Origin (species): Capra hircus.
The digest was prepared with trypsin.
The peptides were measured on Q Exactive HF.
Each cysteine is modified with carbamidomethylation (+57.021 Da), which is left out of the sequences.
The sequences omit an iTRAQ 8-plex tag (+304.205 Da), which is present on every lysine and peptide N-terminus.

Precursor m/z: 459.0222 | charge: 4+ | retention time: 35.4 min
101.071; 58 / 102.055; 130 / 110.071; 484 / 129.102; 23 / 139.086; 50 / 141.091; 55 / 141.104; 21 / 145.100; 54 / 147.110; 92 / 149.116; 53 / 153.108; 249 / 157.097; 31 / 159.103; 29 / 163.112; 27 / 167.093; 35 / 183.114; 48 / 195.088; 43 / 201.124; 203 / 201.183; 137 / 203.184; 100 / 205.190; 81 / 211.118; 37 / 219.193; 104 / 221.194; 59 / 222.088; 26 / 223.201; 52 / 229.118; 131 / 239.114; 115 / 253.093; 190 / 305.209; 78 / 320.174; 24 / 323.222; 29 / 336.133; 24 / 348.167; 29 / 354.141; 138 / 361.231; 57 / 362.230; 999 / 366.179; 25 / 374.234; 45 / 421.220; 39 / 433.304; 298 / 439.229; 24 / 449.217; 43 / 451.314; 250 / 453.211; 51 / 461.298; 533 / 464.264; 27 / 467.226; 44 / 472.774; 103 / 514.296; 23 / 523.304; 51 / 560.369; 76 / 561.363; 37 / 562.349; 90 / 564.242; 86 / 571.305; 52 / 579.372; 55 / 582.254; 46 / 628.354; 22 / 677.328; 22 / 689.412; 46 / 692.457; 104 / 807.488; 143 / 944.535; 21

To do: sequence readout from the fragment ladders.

A neutral mass of 1832.060 Da follows from the precursor at m/z 459.0222 with charge 4+.

Start at 19.018 (water plus a proton) and follow the y series from the C-terminus:
y1 451.314: +432.296 = K(+304.21)
y2 579.372: +128.058 = Q
y3 692.457: +113.085 = L/I
y4 807.488: +115.031 = D
y5 944.535: +137.047 = H
Whole peptide (MH+) minus the last y ion: 888.53 = residues left unassigned

b series, read from the N-terminus, beginning at a proton (1.007):
b1 362.230: +361.223 = G with the terminal +304.21
b2 461.298: +99.068 = V
b3 560.369: +99.071 = V
b4 689.412: +129.043 = E

From b 689.412, y 944.535 and the neutral mass: 200.13 = possibly L/I + S, or T + V (order not shown)

That gives GVVE<200.13>HDLQK; these steps do not settle the rest. Mass does not tell L from I, so L stands for either.

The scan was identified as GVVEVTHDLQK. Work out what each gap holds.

VT weighs 200.116, for the gap of 200.13.
Calculated mass 1832.062 Da; observed 1832.060 Da.

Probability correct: 0.99
Annotation: y1 = 451.314 | y2 = 579.372 | y3 = 692.457 | y4 = 807.488 | y5 = 944.535 | y5++ = 472.774 | y6++ = 523.304 | b1 = 362.230 | b2 = 461.298 | b3 = 560.369 | b4 = 689.412 | b8++ = 571.305 | y2-H2O = 561.363 | y2-NH3 = 562.349 | y5-NH3++ = 464.264 | y6-H2O++ = 514.296 | y8-H2O++ = 628.354 | a2 = 433.304 | internal VT = 201.124 | internal TH-CO = 211.118 | internal VE = 229.118 | internal TH = 239.114 | internal HD = 253.093 | internal THD = 354.141 | imm. Q = 101.071 | imm. E = 102.055 | imm. H = 110.071 | whole tag = 305.209